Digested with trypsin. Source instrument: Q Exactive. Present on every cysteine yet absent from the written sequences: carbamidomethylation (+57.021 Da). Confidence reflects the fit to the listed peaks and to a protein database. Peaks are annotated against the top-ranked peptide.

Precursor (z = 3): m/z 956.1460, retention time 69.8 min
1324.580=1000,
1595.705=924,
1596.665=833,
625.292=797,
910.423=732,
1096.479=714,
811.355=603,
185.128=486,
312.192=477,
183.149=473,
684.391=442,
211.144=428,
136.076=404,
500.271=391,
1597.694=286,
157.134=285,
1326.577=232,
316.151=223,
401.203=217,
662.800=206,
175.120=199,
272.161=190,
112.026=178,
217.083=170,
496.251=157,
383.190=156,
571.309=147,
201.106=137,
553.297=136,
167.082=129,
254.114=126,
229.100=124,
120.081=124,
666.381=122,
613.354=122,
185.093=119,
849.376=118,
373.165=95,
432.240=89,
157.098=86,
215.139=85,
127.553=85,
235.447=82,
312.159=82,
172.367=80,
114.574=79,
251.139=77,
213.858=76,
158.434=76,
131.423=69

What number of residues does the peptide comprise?
Residues: 27.

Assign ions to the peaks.
175.120 y1 +R | 496.251 y4 +YSA | 625.292 y5 +E | 811.355 y7 +AD | 910.423 y8 +V | 1096.479 y10 +GE | 1324.580 y12 +PM | 662.800 y12^2 | 1595.705 y15 +PSS | 185.128 b2 +AL | 272.161 b3 +S | 401.203 b4 +E | 500.271 b5 +V | 613.354 b6 +I | 684.391 b7 +A | 383.190 b4-H2O | 666.381 b7-H2O | 157.134 a2 | 157.098 int PS-CO | 167.082 int PS-H2O | 183.149 int PI-CO | 185.093 int PS | 201.106 int PM-CO | 211.144 int PI | 215.139 int IT | 217.083 int SE | 229.100 int PM | 312.192 int PIT | 316.151 int SEV | 136.076 imm(Y)

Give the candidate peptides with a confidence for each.
ALSEVIAIYPITPSSPMGEVADEYSAR
How sure: very high

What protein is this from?
Pyruvate ferredoxin/flavodoxin oxidoreductase (TPE_0803, S6A867, Treponema pedis), residues 14 to 40.

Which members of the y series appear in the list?
y1, y4, y5, y7, y8, y10, y12 and y15.

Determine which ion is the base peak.
Ion: y12. m/z: 1324.580. Corresponds to the last 12 residues (PMGEVADEYSAR), charge 1+.

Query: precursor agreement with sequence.
Calculated m/z 956.1442 implies an error of +1.9 ppm.